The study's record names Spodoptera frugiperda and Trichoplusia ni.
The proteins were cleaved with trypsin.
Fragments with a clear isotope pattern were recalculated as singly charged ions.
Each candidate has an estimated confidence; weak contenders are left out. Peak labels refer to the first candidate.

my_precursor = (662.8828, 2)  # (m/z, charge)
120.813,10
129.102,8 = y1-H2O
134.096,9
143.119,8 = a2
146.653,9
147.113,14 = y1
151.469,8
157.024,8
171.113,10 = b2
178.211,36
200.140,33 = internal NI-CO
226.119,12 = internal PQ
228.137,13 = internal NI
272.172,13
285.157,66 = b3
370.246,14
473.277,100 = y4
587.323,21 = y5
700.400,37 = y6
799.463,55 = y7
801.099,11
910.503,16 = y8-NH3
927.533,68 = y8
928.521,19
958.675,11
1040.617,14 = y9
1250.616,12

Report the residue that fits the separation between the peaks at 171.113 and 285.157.
Gap 114.044: asparagine (N), residue mass 114.043.

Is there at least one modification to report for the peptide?
The answer is no.

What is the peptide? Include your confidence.
VANIQVLNPQTK
Match confidence: confident, 99%